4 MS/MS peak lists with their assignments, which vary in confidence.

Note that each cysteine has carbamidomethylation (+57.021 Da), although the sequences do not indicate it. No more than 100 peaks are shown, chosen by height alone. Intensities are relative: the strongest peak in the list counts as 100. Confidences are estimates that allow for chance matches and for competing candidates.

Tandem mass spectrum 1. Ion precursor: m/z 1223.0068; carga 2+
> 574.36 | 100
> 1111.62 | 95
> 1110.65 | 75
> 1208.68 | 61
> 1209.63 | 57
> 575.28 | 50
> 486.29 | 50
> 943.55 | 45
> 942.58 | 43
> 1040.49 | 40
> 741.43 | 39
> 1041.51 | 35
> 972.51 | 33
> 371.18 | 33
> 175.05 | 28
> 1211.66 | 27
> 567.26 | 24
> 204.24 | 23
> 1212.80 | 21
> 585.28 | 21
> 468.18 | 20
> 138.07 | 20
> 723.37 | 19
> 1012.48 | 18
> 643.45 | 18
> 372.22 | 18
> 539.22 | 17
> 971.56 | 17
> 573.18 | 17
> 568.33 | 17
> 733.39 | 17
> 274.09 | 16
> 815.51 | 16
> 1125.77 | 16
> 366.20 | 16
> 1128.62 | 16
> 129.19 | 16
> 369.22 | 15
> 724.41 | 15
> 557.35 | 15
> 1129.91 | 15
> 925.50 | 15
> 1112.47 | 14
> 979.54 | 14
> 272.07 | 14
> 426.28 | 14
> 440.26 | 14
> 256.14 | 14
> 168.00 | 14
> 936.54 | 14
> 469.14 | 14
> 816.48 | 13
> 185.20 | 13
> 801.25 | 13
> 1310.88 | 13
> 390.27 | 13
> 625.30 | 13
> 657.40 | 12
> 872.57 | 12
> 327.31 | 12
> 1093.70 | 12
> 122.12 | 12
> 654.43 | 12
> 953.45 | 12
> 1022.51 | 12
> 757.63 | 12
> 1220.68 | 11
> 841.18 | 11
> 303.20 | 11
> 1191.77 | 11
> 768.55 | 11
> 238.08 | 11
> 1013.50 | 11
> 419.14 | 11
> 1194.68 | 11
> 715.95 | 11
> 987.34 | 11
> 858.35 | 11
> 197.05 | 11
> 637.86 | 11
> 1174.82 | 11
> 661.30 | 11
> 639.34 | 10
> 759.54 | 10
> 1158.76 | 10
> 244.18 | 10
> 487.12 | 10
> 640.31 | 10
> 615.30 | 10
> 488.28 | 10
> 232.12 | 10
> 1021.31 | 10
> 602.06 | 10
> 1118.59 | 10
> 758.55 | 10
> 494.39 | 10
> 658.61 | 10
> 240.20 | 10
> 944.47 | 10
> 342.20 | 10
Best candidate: ETSSPGTDDVFTPAPSDS[Phospho]PSSQR (85%); ETSSPGTDDVFTPAPSDSPS[Phospho]SQR (10%)
Too few site-determining ions to place the modification firmly.
Elemental formula: C97H150N27O45P
From protein: Sodium/hydrogen exchanger 1 (SLC9A1, P19634)
Neutral mass: 2443.999 Da
Peak annotations under the best match:
574.36,y5
1111.62,y10
1110.65,y11-H3PO4
1208.68,y11
1209.63,y11 iso1
575.28,y5 iso1
943.55,y8
942.58,y9-H3PO4
1040.49,y9
741.43,y6
175.05,y1
1211.66,y12-H3PO4
1212.80,y12-H3PO4 iso1
723.37,y6-H2O
643.45,y6-H3PO4
971.56,b10-H2O
557.35,y5-NH3
925.50,y8-H2O
1112.47,y10 iso1
390.27,y3
872.57,b9-H2O
1022.51,y9-H2O
303.20,y2
1158.76,y22++
1118.59,b11-H2O
944.47,y8 iso1

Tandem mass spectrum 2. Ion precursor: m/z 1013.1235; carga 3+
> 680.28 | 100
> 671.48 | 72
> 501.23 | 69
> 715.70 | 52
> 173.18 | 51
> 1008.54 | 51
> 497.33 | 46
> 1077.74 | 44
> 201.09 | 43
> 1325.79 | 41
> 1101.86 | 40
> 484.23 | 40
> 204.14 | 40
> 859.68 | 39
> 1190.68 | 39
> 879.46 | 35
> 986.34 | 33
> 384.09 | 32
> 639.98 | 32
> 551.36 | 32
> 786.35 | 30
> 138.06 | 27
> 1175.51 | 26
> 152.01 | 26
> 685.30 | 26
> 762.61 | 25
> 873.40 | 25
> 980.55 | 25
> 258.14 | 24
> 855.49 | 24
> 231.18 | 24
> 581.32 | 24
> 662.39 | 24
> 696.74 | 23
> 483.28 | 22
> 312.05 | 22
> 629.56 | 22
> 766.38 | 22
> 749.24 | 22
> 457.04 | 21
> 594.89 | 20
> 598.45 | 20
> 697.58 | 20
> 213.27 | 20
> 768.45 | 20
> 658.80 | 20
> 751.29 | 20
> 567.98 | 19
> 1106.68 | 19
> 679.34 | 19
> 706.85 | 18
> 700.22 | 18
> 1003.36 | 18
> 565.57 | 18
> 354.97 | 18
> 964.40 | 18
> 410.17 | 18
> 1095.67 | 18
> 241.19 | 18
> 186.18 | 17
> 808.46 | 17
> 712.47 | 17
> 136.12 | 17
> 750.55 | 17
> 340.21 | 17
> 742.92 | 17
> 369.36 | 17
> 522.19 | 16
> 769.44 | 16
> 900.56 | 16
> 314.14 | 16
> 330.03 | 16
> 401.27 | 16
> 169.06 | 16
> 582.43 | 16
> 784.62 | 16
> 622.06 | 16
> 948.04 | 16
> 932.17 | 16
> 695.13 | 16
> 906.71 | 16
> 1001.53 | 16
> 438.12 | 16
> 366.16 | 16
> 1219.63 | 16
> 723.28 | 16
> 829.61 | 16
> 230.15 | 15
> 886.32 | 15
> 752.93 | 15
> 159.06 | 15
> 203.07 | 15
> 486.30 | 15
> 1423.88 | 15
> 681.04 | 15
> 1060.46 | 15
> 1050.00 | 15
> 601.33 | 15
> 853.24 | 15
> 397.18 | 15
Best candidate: none found
Neutral mass: 3036.349 Da

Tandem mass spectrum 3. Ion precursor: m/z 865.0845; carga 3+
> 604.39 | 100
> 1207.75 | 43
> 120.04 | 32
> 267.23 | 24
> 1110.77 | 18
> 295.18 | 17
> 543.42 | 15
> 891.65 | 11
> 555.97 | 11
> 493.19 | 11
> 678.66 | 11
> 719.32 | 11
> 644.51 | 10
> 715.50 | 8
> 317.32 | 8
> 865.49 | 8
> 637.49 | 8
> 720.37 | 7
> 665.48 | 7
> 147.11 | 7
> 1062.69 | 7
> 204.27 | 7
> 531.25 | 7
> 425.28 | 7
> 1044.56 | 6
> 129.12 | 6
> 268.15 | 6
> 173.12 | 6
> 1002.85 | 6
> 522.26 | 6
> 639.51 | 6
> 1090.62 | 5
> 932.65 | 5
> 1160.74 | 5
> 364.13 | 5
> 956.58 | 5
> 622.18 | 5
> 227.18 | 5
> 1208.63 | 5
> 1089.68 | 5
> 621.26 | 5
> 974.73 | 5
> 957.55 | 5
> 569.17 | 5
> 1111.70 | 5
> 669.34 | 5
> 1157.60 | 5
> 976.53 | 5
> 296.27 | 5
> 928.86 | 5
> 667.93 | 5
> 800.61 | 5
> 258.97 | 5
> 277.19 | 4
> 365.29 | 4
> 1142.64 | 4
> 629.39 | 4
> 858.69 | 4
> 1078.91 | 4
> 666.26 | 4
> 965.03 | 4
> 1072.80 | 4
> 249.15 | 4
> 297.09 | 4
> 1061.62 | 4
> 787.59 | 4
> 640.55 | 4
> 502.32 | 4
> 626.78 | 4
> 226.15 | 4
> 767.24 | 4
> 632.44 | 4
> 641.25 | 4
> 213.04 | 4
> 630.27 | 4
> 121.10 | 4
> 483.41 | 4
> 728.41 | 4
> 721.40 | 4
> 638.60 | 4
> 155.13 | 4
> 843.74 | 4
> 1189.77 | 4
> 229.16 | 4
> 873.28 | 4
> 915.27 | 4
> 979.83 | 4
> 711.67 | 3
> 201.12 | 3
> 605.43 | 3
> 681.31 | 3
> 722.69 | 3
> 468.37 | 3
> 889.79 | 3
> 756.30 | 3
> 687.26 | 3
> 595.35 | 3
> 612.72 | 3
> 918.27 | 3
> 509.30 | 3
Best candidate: S[Phospho]SSLNSTDSGSGLLPPGLQATPELGK (45%); SSS[Phospho]LNSTDSGSGLLPPGLQATPELGK (25%); SS[Phospho]SLNSTDSGSGLLPPGLQATPELGK (20%); SSSLNS[Phospho]TDSGSGLLPPGLQATPELGK (5%)
Too few site-determining ions to place the modification firmly.
From protein: Tectonin beta-propeller repeat-containing protein 2 (TECPR2, O15040)
Neutral mass: 2592.232 Da
Peak annotations under the best match:
604.39,y12++
1207.75,y12
1110.77,y11
543.42,y5
555.97,y11++
644.51,y6
715.50,y7
317.32,y3
147.11,y1
204.27,y2
956.58,y9
227.18,a2
1208.63,y12 iso1
1111.70,y11 iso1
1189.77,y12-H2O

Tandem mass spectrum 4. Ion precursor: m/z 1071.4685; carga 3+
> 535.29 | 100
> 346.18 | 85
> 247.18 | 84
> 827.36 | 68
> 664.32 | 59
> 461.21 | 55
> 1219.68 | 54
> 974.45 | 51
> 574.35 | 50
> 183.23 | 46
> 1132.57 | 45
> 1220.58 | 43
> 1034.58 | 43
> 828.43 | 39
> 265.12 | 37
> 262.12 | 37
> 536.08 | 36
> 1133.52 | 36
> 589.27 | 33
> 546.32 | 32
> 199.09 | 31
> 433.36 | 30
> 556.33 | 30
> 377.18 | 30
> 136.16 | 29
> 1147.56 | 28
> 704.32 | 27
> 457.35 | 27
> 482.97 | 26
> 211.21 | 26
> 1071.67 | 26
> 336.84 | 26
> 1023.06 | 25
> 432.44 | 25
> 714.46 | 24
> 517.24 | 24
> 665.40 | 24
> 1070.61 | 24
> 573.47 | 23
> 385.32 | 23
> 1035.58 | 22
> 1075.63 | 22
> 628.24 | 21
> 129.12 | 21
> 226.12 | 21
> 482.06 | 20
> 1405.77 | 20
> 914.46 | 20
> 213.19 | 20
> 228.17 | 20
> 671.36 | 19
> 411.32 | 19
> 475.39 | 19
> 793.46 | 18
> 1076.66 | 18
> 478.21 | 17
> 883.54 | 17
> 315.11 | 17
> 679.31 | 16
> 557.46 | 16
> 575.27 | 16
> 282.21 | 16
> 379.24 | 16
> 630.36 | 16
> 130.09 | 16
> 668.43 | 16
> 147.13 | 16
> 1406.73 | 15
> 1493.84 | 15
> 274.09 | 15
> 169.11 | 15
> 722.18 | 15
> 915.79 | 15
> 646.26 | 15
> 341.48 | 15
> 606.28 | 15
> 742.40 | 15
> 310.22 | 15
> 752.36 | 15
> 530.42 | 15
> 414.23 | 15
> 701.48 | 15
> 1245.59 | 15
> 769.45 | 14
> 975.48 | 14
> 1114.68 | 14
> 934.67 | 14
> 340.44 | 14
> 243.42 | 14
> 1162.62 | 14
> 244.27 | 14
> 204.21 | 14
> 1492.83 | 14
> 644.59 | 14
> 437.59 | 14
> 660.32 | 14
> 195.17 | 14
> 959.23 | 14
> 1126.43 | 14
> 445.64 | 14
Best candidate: YTVPLPS[Phospho]PVQDSENLSGESGTFYEGTDDK (60%); YTVPLPSPVQDSENLS[Phospho]GESGTFYEGTDDK (20%); YTVPLPSPVQDS[Phospho]ENLSGESGTFYEGTDDK (20%)
Too few site-determining ions to place the modification firmly.
From protein: Microtubule-associated protein 2 (MAP2, P11137)
Neutral mass: 3211.384 Da
Peak annotations under the best match:
535.29,y5
346.18,b3-H2O
247.18,b2-H2O
827.36,y7
664.32,y6
461.21,b4
1219.68,y11
974.45,y8
574.35,b5
1132.57,y10
1220.58,y11 iso1
1034.58,b9
828.43,y7 iso1
265.12,b2
262.12,y2
1133.52,y10 iso1
546.32,a5
556.33,b5-H2O
377.18,y3
136.16,imm(Y)
517.24,y5-H2O
665.40,y6 iso1
1035.58,b9 iso1
1075.63,y9
129.12,y1-H2O
671.36,b6
1076.66,y9 iso1
478.21,y4
575.27,b5 iso1
147.13,y1
646.26,y6-H2O
414.23,y7++
975.48,y8 iso1
1162.62,b10

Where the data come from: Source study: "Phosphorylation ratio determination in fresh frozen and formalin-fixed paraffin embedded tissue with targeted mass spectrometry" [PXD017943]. Sample origin: Homo sapiens. The study tests whether targeted parallel reaction monitoring (PRM) can determine phosphorylation ratios of selected phosphosites (AHNAK, CAMK2D, EIF4B, EGFR) in formalin-fixed paraffin-embedded (FFPE) tissue as well as in fresh frozen (FF) tissue. Normal brain and glioblastoma tissues were processed in parallel as FF and FFPE, with stable isotope labelled peptide spikes and repeated processing and injections to assess reproducibility. Instrument used: Orbitrap Fusion Lumos. Fragment masses are of low resolution, good to about 0.5 m/z.